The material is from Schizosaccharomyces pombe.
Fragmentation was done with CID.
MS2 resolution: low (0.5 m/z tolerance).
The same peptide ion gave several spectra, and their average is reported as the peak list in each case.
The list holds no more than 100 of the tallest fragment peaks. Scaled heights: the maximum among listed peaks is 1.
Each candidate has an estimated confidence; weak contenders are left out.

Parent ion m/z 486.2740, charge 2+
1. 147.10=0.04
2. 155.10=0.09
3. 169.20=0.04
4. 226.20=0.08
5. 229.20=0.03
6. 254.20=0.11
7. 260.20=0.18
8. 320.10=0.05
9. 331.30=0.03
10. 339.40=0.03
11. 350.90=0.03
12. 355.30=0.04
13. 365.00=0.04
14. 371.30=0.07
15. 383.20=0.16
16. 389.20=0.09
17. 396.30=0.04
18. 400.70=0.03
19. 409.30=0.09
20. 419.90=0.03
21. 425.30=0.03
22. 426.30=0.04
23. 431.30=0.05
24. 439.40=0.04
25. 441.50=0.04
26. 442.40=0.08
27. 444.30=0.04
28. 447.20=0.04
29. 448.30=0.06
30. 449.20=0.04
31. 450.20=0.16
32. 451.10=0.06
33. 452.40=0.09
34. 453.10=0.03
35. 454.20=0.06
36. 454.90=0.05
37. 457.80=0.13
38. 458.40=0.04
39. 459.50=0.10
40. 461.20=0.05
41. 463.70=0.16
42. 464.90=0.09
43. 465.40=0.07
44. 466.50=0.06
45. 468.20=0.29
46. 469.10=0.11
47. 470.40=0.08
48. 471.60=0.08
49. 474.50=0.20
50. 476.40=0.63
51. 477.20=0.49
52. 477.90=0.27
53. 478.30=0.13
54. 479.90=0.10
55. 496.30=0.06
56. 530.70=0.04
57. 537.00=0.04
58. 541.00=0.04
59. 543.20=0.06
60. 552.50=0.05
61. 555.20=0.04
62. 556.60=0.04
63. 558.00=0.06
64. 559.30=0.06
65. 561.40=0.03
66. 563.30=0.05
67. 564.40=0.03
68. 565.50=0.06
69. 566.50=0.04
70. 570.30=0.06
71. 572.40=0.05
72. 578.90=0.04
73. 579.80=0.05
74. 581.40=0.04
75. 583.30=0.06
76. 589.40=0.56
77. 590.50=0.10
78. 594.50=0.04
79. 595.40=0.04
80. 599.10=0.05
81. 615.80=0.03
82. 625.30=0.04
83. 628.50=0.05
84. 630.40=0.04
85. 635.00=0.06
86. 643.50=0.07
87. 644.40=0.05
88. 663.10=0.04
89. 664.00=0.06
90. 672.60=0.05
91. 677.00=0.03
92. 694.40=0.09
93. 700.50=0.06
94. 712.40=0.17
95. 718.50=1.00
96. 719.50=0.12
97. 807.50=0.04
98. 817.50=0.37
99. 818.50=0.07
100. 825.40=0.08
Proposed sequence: GPVEISELK (firm)
PTMs: none
Organism: Schizosaccharomyces pombe
Residues whose order the peaks leave open: none
Annotation: y1 = 147.10, y2 = 260.20, y3 = 389.20, y4 = 476.40, y5 = 589.40, y6 = 718.50, y7 = 817.50, y7++ = 409.30, y8++ = 457.80, b2 = 155.10, b3 = 254.20, b4 = 383.20, b5 = 496.30, b6 = 583.30, b7 = 712.40, b8 = 825.40, y3-H2O = 371.30, y5-NH3 = 572.40, b7-H2O = 694.40, b8-H2O = 807.50, a3 = 226.20, y5 isotope = 590.50, y6 isotope = 719.50, y7 isotope = 818.50